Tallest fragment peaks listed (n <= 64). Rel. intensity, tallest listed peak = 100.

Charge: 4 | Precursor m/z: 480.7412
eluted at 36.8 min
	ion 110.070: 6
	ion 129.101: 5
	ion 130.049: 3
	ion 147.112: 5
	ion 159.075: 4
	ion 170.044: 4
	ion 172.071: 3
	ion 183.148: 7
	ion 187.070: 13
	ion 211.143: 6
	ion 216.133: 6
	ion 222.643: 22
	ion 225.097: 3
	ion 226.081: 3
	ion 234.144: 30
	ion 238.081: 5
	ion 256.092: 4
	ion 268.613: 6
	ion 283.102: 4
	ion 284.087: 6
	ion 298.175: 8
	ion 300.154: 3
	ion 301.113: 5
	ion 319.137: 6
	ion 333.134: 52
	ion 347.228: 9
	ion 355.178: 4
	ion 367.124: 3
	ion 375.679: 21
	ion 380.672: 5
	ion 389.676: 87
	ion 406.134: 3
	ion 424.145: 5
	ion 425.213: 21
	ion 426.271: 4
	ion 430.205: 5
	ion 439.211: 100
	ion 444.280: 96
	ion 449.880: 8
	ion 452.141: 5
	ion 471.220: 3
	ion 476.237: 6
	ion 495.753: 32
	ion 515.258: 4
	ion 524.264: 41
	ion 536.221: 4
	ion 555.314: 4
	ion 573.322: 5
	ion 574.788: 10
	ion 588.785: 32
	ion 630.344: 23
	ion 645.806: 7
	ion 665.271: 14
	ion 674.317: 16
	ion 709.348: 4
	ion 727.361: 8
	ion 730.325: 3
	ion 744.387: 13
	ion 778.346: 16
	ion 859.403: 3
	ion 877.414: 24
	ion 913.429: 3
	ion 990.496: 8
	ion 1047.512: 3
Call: HSSSHEIVLGENGEPLSK [99%]
Molecular formula: C81H130N24O30
Theoretical neutral mass: 1918.9385 Da
Precursor error: -1.4 ppm
Matched intensity: 86%
Bonds covered: 14 of 17
Fragment assignments:
imm H: 110.070
y1-H2O: 129.101
y1: 147.112
int. GE-CO: 159.075
int. NG: 172.071
int. PL-CO: 183.148
int. GE: 187.070
int. PL: 211.143
y2-H2O: 216.133
y4^2: 222.643
b2: 225.097
y2: 234.144
b5^2: 268.613
int. GEN-H2O: 283.102
int. PLS: 298.175
int. LGE: 300.154
int. GEN: 301.113
b6^2: 333.134
y3: 347.228
b7-H2O^2: 380.672
b7^2: 389.676
y4-H2O: 426.271
b8-H2O^2: 430.205
b8^2: 439.211
y4: 444.280
b13^3: 449.880
precursor-H2O^4: 476.237
b9^2: 495.753
b10-H2O^2: 515.258
b10^2: 524.264
b5: 536.221
y5-H2O: 555.314
y5: 573.322
b11^2: 588.785
y6: 630.344
b12^2: 645.806
b13^2: 674.317
y7-NH3: 727.361
b14-NH3^2: 730.325
y7: 744.387
b7: 778.346
b8-H2O: 859.403
b8: 877.414
y9-NH3: 913.429
b9: 990.496
b10: 1047.512

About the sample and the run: Organisms in this study: Yarrowia lipolytica and Rhodotorula toruloides. Sample details: strain: IFO0880; material: cells; method: label-free data-dependent acquisition, Orbitrap Fusion Lumos. Digested with trypsin. Frag. method: HCD.